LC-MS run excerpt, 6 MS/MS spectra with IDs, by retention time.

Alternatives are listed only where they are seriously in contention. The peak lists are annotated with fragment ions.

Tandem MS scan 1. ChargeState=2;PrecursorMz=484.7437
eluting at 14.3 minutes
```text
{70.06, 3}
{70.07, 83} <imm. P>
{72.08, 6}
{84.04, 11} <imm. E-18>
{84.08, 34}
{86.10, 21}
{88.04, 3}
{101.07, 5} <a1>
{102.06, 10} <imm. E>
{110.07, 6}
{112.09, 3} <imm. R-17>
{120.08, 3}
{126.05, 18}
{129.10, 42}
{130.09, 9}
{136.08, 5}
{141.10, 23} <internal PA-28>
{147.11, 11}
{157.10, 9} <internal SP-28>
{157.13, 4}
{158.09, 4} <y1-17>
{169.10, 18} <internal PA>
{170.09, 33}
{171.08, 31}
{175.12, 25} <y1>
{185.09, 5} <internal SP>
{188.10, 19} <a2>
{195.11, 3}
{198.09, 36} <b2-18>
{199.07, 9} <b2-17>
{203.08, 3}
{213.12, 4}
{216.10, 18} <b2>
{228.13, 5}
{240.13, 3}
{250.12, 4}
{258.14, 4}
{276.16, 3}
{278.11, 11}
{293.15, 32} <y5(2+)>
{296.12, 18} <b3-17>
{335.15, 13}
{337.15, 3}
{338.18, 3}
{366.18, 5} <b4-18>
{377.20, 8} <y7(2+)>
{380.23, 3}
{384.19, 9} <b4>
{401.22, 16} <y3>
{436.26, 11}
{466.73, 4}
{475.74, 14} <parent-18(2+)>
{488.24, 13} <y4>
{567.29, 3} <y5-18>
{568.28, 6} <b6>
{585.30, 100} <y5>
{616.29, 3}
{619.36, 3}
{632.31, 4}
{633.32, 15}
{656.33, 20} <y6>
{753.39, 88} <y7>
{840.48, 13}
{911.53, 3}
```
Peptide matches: {"QSPAPSPER": "99%"}
PTMs: none
Share of listed intensity explained: 64%

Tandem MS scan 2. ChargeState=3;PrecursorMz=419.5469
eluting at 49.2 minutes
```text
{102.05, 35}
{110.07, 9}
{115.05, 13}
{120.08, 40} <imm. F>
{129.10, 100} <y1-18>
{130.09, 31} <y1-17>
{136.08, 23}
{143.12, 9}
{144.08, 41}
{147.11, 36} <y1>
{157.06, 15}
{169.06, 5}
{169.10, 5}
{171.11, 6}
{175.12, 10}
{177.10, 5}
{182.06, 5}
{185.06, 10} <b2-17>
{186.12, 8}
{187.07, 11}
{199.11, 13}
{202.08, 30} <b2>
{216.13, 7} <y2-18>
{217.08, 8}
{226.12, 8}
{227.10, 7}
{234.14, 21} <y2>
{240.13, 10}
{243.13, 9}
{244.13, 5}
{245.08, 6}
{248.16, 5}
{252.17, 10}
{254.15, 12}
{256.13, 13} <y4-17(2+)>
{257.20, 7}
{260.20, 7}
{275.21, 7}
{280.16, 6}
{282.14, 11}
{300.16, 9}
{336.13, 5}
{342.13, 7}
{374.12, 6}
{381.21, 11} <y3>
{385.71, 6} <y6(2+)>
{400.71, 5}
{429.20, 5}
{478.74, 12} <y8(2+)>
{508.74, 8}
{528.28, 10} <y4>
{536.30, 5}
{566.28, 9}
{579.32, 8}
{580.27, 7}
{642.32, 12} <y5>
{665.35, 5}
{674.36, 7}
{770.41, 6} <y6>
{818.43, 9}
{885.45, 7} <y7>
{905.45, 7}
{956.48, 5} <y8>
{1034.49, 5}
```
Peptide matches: {"SNVADKNFFSK": "99%"}
PTMs: none
Share of listed intensity explained: 45%

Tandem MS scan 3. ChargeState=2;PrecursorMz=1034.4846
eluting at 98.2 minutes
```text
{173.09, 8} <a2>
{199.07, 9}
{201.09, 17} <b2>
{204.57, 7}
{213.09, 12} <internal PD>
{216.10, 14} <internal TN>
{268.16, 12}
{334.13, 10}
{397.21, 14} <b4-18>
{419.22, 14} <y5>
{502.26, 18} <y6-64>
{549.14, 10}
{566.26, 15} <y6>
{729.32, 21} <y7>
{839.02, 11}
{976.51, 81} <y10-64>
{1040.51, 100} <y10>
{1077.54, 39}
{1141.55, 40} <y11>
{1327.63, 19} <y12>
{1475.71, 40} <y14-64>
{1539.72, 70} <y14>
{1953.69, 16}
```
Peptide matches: {"EAITNPDWTPTLYM[+15.9949]GTGGK": "90%"}
PTMs: oxidation on M14
Share of listed intensity explained: 81%

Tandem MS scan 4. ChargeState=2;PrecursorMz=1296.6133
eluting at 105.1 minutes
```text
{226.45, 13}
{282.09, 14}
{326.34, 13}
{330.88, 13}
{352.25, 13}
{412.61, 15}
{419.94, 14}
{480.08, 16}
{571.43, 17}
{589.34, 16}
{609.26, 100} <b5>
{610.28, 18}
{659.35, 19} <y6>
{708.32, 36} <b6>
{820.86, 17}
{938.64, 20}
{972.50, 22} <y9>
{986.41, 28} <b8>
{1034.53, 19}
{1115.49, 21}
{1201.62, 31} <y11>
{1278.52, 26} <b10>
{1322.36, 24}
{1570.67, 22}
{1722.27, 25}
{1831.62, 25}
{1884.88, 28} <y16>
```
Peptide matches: {"NLEHDVYDEYLTQAEIQGNVNK": "90%"}
PTMs: none
Share of listed intensity explained: 46%

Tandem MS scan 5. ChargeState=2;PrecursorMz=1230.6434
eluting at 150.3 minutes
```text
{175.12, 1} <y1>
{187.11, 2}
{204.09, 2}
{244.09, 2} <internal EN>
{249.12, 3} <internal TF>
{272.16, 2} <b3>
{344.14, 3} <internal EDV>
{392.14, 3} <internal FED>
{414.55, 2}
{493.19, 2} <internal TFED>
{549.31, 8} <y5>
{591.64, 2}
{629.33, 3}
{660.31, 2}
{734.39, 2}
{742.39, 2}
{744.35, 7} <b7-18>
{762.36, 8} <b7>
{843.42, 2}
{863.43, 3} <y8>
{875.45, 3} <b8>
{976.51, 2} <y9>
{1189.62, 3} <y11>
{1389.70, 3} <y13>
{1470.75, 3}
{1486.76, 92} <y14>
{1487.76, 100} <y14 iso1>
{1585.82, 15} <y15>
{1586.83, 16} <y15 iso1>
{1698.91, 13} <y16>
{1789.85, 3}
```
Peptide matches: {"GITFEDVLVPAENVLGQEGLGFR": "90%"}
PTMs: none
Share of listed intensity explained: 92%

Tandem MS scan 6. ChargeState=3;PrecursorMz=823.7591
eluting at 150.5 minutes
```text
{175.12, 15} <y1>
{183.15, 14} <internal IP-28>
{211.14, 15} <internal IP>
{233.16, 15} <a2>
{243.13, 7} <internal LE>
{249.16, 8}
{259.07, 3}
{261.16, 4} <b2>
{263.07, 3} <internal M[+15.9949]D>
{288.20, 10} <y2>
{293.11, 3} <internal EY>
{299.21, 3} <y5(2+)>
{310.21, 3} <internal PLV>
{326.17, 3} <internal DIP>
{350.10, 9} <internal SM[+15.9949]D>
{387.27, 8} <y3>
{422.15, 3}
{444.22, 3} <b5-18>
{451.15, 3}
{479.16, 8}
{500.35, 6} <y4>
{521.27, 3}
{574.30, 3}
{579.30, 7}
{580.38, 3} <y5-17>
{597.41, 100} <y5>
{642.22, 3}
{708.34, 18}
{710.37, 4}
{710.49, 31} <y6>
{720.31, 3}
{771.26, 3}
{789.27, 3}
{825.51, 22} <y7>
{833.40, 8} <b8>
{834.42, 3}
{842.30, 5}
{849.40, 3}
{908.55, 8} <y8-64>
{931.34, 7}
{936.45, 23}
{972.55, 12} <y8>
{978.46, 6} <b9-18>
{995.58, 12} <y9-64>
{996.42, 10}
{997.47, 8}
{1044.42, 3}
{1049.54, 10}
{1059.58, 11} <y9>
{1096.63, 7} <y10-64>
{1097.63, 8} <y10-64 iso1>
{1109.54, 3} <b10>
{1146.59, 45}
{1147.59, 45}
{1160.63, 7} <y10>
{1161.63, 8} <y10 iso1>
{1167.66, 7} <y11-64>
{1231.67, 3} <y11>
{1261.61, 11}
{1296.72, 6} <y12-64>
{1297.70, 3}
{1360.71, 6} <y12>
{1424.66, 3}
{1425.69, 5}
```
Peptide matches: {"LFGGSLEEYIEATSM[+15.9949]DIPLVIR": "99%"}
PTMs: oxidation on M15
Share of listed intensity explained: 61%

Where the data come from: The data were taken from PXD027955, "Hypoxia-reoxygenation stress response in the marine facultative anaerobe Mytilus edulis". The material is from Mytilus edulis. Sample details: material: digestive gland mitochondria; extract: phosphoprotein enrichment; treatment: normoxic control. Cleaved with trypsin. Instrument for these spectra: Q Exactive.